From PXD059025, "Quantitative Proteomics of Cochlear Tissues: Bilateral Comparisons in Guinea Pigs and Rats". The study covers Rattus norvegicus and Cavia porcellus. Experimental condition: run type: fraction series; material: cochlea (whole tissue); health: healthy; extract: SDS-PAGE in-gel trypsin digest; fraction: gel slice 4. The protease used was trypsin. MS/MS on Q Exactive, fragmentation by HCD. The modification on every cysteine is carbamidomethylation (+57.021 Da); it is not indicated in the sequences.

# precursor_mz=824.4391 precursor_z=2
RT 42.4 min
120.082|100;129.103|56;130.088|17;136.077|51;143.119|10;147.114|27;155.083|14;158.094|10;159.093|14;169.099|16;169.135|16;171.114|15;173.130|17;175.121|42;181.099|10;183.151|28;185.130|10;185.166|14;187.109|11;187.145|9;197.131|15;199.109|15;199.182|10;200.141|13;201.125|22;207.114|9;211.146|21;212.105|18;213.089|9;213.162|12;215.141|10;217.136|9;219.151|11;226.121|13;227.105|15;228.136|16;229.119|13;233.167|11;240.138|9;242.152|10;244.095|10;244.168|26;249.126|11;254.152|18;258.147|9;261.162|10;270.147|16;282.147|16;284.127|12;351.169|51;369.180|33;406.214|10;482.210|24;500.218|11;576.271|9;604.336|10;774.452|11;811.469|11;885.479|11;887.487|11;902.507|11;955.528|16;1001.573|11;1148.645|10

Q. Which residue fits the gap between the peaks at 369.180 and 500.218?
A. They sit 131.038 apart, and that matches methionine (M) (residue mass 131.040).

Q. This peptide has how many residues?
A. It contains 15 residues.

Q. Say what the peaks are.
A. 120.082 is imm F, 129.103 is y1-H2O, 130.088 is y1-NH3, 147.114 is y1, 155.083 is a2, 240.138 is int. AVS-H2O, 254.152 is a3, 258.147 is int. AVS, 282.147 is b3, 351.169 is b4-H2O, 369.180 is b4, 482.210 is b5-H2O, 500.218 is b5, 604.336 is y5, 774.452 is y7, 885.479 is y8-NH3, 902.507 is y8, 1001.573 is y9, 1148.645 is y10

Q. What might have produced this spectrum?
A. (-17.03)-QAVSMFVQAVEEAKK (prob. 0.99)